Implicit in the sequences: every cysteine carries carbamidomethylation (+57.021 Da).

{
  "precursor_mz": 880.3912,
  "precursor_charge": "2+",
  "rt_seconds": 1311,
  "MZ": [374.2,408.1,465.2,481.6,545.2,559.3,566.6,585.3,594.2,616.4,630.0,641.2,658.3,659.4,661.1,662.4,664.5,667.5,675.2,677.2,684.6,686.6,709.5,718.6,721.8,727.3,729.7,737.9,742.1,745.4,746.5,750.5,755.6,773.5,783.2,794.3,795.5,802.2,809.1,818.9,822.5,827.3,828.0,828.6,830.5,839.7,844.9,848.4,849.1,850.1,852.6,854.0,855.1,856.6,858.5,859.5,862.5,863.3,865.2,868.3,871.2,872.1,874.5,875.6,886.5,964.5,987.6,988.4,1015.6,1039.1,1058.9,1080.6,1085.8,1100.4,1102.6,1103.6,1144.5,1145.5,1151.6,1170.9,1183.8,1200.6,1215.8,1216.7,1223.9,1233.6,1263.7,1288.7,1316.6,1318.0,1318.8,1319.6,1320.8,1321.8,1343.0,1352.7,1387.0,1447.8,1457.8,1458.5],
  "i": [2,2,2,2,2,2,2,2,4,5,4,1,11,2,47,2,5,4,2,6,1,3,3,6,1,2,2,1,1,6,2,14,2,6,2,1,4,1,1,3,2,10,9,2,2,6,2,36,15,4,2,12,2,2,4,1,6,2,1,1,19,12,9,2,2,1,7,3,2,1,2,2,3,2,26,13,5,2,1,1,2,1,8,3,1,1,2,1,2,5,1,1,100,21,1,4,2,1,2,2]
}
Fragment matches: 374.2 is y4; 545.2 is b4; 616.4 is y7; 658.3 is b5; 659.4 is b5 iso1; 750.5 is y14 2+; 773.5 is b6; 856.6 is y9-H2O; 858.5 is a7; 871.2 is prec-H2O 2+; 874.5 is y9; 875.6 is y9 iso1; 987.6 is y10; 988.4 is y10 iso1; 1015.6 is b8; 1102.6 is y11; 1103.6 is y11 iso1; 1144.5 is b9; 1145.5 is b9 iso1; 1215.8 is y12; 1216.7 is y12 iso1; 1352.7 is y13; 1457.8 is b13
Possible peptides:
1) MEM[Oxidation]HIDIEEGNAAGAR (75%)
2) M[Oxidation]EMHIDIEEGNAAGAR (25%)
Neutral mass: 1758.768 Da

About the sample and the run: Derived from Eubacterium limosum. Sample details: strain: ATCC 8486; material: cells; medium: defined medium with 50 mM proline betaine; treatment: growth substrate proline betaine. Enzyme used for proteolysis: trypsin. MS used: Orbitrap Fusion. Low-resolution MS/MS; allow 0.5 m/z on fragment masses.